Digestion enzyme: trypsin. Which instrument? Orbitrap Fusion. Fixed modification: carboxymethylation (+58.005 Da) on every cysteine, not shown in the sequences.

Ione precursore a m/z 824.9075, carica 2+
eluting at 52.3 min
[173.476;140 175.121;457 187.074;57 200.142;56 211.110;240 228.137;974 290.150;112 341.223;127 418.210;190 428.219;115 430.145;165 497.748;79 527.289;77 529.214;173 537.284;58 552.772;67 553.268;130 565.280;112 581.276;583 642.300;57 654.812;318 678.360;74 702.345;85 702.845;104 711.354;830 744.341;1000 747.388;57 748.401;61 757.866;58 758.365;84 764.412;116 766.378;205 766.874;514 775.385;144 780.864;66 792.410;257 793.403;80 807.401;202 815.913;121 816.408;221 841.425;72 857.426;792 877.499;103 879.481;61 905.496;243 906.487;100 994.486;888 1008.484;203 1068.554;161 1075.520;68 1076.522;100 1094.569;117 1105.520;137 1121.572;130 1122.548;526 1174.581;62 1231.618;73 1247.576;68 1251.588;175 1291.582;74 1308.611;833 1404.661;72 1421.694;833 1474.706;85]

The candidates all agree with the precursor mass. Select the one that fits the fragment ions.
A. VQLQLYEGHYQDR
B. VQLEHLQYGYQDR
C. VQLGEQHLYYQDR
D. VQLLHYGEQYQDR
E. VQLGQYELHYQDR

The peptide is VQLGEQHLYYQDR (C). Count of matched b and y ions: 14 for A, 14 for B, 23 for C, 14 for D and 15 for E.

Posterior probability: 99%
Assignments: y5 = 744.341, b2 = 228.137, y7 = 994.486, y11 = 1421.694, y10 = 1308.611, y11^2 = 711.354, y6 = 857.426, y4 = 581.276, y8 = 1122.548, y12-NH3^2 = 766.874, y1 = 175.121, y10^2 = 654.812, b7 = 792.410, b8 = 905.496, b2-NH3 = 211.110, p-NH3^2 = 816.408, y12-H2O^2 = 766.378, y3 = 418.210, y9 = 1251.588, b9 = 1068.554, y12^2 = 775.385, y8-NH3 = 1105.520, y8-NH3^2 = 553.268, b3 = 341.223, p-H2O^2 = 815.913, a7 = 764.412, int. QLGE = 428.219, y2 = 290.150, y11-NH3^2 = 702.845, a8 = 877.499, y11-H2O^2 = 702.345, b12 = 1474.706, y7^2 = 497.748, b5 = 527.289, y10-NH3 = 1291.582, b10 = 1231.618, y11-NH3 = 1404.661, y8-H2O^2 = 552.772, int. GE = 187.074, a2 = 200.142